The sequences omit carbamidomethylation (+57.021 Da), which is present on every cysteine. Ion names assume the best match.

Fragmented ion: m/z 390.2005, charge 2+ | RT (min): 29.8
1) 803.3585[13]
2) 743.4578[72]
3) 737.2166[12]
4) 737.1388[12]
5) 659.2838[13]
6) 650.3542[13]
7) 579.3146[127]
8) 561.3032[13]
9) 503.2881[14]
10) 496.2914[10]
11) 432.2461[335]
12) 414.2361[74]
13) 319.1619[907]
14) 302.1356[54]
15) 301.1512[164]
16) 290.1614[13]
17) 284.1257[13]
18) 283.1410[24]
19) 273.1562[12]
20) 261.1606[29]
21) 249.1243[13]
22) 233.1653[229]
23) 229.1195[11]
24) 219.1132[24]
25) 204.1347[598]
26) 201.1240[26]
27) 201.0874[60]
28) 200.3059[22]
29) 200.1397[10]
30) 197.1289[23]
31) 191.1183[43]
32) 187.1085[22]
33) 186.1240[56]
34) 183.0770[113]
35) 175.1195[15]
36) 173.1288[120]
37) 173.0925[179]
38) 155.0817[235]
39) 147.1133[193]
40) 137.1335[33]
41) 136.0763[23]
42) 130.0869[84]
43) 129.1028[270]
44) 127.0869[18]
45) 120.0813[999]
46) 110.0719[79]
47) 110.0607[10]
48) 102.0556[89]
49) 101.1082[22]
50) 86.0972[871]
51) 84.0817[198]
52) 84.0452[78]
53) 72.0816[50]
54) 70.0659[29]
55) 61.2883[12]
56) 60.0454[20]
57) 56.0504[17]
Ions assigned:
147.1133 → y1
204.1347 → y2
319.1619 → y3
432.2461 → y4
579.3146 → y5
290.1614 → y5 2+
650.3542 → y6
201.0874 → b2
129.1028 → y1-H2O
130.0869 → y1-NH3
186.1240 → y2-H2O
187.1085 → y2-NH3
301.1512 → y3-H2O
302.1356 → y3-NH3
414.2361 → y4-H2O
183.0770 → b2-H2O
102.0556 → a1
173.0925 → a2
191.1183 → internal AF-CO
201.1240 → internal IN[Deamidated]-CO
219.1132 → internal AF
229.1195 → internal IN[Deamidated]
233.1653 → internal FI-CO
261.1606 → internal FI
84.0452 → E-H2O immonium
84.0817 → K-NH3 immonium
86.0972 → L/I immonium
101.1082 → K immonium
120.0813 → F immonium
Proposed sequence: EAFIN[Deamidated]GK
How sure: confident
Other contenders: none
Modifications: deamidation on N5
Elemental formula: C35H54N8O12
Theoretical neutral mass: 778.3861 Da
Error: +0.4 ppm
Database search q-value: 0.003
Protein match: Phosphoglycerate kinase (pgk, A0A0B7GTT2)

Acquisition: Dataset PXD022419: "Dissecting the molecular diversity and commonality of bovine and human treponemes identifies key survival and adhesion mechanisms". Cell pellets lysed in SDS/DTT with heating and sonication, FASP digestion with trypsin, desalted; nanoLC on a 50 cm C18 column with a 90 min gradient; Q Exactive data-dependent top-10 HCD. enzyme=trypsin. Note that the instrument was Q Exactive.